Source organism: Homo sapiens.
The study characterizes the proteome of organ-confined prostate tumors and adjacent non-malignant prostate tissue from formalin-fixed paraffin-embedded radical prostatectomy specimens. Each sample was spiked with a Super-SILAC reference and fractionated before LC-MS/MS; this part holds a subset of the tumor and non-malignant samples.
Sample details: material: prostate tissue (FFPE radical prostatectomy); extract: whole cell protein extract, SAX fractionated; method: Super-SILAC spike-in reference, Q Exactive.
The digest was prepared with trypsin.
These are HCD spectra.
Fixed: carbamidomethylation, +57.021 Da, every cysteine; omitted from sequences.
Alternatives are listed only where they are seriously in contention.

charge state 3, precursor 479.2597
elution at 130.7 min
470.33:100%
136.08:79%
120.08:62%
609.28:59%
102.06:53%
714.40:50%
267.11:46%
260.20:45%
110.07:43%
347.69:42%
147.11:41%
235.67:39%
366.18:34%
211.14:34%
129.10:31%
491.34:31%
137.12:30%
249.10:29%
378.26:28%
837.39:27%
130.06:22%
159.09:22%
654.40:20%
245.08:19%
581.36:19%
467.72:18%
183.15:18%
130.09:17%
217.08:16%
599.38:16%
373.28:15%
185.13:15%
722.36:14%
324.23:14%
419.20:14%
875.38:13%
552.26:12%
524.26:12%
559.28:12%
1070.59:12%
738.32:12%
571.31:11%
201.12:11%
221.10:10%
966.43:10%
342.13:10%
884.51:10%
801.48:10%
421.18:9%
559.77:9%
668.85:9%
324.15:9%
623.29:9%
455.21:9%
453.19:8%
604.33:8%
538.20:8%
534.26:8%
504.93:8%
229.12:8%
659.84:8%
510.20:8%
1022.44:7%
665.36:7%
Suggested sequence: VEHWGLDEPLLK 0.80; or VEHWGLDQ[+0.9840]PLLK 0.10
Observed mass: 1434.757 Da
Fragment matches (best match): 102.06 E immonium, 110.07 H immonium, 129.10 y1-H2O+, 130.09 y1-NH3+, 147.11 y1+, 159.09 W immonium, 183.15 int PL-CO, 201.12 a2+, 211.14 int PL, 217.08 int DE-CO, 229.12 b2+, 235.67 y4++, 245.08 int DE, 249.10 int EH-H2O, 260.20 y2+, 267.11 int EH, 324.23 int PLL, 342.13 int DEP, 366.18 b3+, 373.28 y3+, 419.20 b7++, 453.19 int EHW, 455.21 int LDEP, 470.33 y4+, 581.36 y5-H2O+, 599.38 y5+, 604.33 y10++, 609.28 b5+, 659.84 y11-H2O++, 668.85 y11++, 714.40 y6+, 722.36 b6+, 837.39 b7+, 884.51 y8+, 966.43 b8+, 1070.59 y9+